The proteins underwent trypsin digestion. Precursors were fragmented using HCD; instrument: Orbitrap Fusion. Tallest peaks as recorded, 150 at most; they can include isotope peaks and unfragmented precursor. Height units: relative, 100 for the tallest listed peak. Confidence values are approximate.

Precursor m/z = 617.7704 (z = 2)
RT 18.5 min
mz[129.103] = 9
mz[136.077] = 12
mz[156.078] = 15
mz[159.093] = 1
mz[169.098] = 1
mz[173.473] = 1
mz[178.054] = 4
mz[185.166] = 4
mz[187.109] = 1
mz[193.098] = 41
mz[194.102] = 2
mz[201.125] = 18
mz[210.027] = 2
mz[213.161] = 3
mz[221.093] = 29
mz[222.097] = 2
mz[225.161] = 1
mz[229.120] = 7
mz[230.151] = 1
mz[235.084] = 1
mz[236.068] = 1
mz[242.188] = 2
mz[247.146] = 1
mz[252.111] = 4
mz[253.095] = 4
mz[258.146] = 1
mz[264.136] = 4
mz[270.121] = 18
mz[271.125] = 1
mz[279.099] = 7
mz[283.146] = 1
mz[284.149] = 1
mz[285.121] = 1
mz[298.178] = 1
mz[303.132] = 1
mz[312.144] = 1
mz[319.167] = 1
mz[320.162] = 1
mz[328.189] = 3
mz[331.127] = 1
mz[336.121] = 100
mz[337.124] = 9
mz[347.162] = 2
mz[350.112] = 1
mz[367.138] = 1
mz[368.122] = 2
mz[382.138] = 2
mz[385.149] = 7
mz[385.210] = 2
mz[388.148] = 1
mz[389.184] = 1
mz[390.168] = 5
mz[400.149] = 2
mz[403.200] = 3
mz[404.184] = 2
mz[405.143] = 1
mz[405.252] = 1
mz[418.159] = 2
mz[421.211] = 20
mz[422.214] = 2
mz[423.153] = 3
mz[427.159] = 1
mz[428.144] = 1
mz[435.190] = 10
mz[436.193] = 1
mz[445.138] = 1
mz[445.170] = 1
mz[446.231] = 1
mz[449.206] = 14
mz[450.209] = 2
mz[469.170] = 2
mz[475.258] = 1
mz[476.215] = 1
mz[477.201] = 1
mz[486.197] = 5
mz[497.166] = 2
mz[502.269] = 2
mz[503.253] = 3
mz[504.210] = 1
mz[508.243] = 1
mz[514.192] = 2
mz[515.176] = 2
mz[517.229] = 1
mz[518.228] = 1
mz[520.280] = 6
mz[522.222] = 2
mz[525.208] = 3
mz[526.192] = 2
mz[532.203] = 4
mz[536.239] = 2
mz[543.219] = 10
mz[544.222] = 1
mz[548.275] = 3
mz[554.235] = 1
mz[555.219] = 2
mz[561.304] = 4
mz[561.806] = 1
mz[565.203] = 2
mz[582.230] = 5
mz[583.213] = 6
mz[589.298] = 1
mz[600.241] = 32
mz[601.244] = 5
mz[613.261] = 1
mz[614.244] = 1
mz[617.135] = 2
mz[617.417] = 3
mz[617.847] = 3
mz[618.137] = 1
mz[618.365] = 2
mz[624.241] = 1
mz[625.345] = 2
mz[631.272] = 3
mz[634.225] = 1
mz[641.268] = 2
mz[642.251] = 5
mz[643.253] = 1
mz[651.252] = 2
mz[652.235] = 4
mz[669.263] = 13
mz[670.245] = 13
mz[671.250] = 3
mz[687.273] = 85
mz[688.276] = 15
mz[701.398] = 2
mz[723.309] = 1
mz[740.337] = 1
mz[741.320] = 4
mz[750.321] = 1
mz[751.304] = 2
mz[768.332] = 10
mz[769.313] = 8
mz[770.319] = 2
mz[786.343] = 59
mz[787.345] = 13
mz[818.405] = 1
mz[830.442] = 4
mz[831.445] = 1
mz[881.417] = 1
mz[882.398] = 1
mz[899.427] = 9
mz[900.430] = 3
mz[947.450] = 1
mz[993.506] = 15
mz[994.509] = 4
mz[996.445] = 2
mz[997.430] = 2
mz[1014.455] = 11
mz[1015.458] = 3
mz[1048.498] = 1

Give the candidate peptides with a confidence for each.
GYDIVSGGTDNH (0.99)

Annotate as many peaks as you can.
156.078  y1+
270.121  y2+
385.149  y3+
486.197  y4+
543.219  y5+
600.241  y6+
687.273  y7+
786.343  y8+
899.427  y9+
1014.455  y10+
221.093  b2+
336.121  b3+
449.206  b4+
548.275  b5+
252.111  y2-H2O+
253.095  y2-NH3+
367.138  y3-H2O+
368.122  y3-NH3+
469.170  y4-NH3+
525.208  y5-H2O+
526.192  y5-NH3+
582.230  y6-H2O+
583.213  y6-NH3+
669.263  y7-H2O+
670.245  y7-NH3+
768.332  y8-H2O+
769.313  y8-NH3+
881.417  y9-H2O+
882.398  y9-NH3+
996.445  y10-H2O+
997.430  y10-NH3+
193.098  a2+
421.211  a4+
520.280  a5+
169.098  VS-H2O internal
185.166  IV-CO internal
187.109  VS internal
201.125  DI-CO internal
213.161  IV internal
229.120  DI internal
279.099  YD internal
303.132  SGGT internal
328.189  DIV internal
331.127  TDN internal
388.148  GTDN internal
136.077  imm. Y
194.102  a2+ iso1
222.097  b2+ iso1
271.125  y2+ iso1
337.124  b3+ iso1
422.214  a4+ iso1
450.209  b4+ iso1
544.222  y5+ iso1
601.244  y6+ iso1
671.250  y7-NH3+ iso1
688.276  y7+ iso1
770.319  y8-NH3+ iso1
787.345  y8+ iso1
900.430  y9+ iso1
1015.458  y10+ iso1

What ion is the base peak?
m/z: 336.121 | Ion: b3+ | Description: the first 3 residues (GYD), charge 1+